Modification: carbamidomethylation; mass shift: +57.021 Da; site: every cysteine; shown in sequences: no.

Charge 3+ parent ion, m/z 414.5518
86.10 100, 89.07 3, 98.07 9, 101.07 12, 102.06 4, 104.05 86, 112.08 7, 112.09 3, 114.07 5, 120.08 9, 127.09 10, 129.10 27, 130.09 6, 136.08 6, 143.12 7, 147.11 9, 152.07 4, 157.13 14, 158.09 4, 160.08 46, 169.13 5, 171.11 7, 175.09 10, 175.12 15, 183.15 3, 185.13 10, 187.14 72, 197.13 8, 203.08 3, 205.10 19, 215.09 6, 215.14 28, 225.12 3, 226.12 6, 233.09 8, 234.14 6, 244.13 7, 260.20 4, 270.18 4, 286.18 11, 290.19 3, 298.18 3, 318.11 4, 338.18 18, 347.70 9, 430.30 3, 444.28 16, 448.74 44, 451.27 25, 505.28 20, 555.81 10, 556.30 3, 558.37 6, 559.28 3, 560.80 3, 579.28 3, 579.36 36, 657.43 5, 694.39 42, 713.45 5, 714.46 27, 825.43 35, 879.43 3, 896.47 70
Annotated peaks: y1 +R 175.12 | y2 +Y 338.18 | y3 +I 451.27 | y4 +K 579.36 | y4^2 290.19 | y5 +D 694.39 | y5^2 347.70 | y6 +M 825.43 | y7 +A 896.47 | y7^2 448.74 | y8^2 +L 505.28 | y9^2 +T 555.81 | b2 +MT 233.09 | y1-NH3 158.09 | y7-NH3 879.43 | b2-H2O 215.09 | a2 205.10 | int LA-CO 157.13 | int AM-CO 175.09 | int LA 185.13 | int TL-CO 187.14 | int TL-H2O 197.13 | int AM 203.08 | int TL 215.14 | int DK 244.13 | int TLA 286.18 | int AMD 318.11 | imm(L/I) 86.10 | imm(M) 104.05 | imm(R-NH3) 112.09 | imm(Y) 136.08
First choice: MTLAMDKIYR
Certainty: secure, 99%
Lower-ranked matches: none found
Monoisotopic mass: 1240.6308 Da; Mass error: +2.2 ppm; Precursor neutral mass: 1240.634 Da; Order taken from the database: none

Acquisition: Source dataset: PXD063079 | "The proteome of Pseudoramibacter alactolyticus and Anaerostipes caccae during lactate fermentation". Organisms in this study: Anaerostipes caccae and Pseudoramibacter alactolyticus. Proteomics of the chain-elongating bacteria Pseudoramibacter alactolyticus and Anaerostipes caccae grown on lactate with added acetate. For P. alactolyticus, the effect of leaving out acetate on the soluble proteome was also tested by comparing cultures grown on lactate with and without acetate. Sample details: material: cells; time: mid-exponential phase. Enzymatic digestion was performed using trypsin. Which instrument and fragmentation? Q Exactive and HCD.